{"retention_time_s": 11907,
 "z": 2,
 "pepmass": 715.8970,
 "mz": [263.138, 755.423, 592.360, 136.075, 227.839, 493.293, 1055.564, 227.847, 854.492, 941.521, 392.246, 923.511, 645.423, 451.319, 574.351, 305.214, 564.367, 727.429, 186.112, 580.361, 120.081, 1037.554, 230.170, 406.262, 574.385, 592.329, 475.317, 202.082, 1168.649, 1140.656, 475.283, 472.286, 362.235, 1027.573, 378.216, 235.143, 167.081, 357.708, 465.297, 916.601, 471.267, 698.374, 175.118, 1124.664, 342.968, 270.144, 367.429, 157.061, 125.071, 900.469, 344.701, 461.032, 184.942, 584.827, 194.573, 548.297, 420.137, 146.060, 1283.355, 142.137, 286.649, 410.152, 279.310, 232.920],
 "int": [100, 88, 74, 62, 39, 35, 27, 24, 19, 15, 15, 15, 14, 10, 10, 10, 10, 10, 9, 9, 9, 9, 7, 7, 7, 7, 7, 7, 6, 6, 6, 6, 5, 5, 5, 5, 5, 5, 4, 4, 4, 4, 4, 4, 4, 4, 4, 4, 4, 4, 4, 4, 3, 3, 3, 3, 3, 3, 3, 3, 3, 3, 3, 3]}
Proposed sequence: (+304.21)-STVYVSNLPF
Certainty: 99%
Other candidates: none in contention
Modified residues: a TMTpro tag on the N-terminus; Calculated mass: 1429.7778 Da; Bonds covered: 8 of 9; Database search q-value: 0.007; Precursor neutral mass: 1429.779 Da; Termini: one end was not made by the enzyme; Residues the ladder does not order: P9-F10
What each peak is: y2 263.138; b4 755.423; b3 592.360; immonium Y 136.075; b2 493.293; b7 1055.564; b5 854.492; b6 941.521; b1 392.246; b6-H2O 923.511; b3-H2O 574.351; whole tag 305.214; a3 564.367; a4 727.429; immonium F 120.081; b7-H2O 1037.554; internal SN 202.082; b8 1168.649; a8 1140.656; b2-H2O 475.283; a7 1027.573; a2 465.297

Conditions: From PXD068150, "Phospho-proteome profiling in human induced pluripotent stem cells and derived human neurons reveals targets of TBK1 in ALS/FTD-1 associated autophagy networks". Species sampled: Homo sapiens. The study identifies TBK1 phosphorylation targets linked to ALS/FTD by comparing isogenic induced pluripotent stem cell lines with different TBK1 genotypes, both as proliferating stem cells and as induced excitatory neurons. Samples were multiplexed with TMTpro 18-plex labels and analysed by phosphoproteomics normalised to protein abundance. Experimental condition: method: TMTpro 18-plex, Orbitrap HCD MS2. The enzyme used for digestion was trypsin. Peptides were fragmented with HCD.